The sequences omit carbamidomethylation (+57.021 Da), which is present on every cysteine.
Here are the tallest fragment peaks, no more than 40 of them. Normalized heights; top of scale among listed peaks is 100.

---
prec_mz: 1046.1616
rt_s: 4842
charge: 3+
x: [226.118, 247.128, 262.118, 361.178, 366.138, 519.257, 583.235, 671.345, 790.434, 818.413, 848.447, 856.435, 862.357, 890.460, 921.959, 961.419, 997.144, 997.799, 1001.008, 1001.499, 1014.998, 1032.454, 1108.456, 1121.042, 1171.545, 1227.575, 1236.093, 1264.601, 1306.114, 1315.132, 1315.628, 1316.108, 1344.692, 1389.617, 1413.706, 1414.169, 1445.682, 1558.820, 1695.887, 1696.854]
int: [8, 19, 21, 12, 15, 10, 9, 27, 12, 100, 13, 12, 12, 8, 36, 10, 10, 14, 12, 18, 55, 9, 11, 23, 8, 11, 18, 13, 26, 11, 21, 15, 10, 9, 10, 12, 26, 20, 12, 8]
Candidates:
#1 RDTANLFPQTSLTLHM(ox)WPDTEGTFNVE - fairly high
Modifications: oxidation on M16 | Chemical formula: C138H206N36O46S | Mass error: +0.7 ppm | Share of listed intensity explained: 69% | Bonds covered: 14 of 26 | Protein's organism: Homo sapiens | Observed mass: 3135.463 Da | Cleavage: one end was not made by the enzyme | Order taken from the database: R1-L6, P8-L12, T13-L14, P18-D19, V26-E27
Explained peaks:
m/z 818.413: b7+
m/z 1014.998: b17++
m/z 921.959: b16++
m/z 671.345: b6+
m/z 1445.682: b25++
m/z 1306.114: b23-H2O++
m/z 1121.042: b19++
m/z 262.118: int. FN
m/z 1315.628: b23++ iso1
m/z 1558.820: b14+
m/z 247.128: y2+
m/z 1236.093: b21++
m/z 848.447: b15++
m/z 1264.601: b22++
m/z 1695.887: b15+
m/z 361.178: y3+
m/z 1315.132: b23++
m/z 1227.575: b21-NH3++
m/z 1344.692: b12+
m/z 1171.545: b20++
m/z 226.118: int. PQ

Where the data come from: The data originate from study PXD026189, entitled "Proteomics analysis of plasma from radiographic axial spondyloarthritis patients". The origin of the sample is Homo sapiens. Digestion enzyme: trypsin. The instrument in this experiment was Q Exactive HF.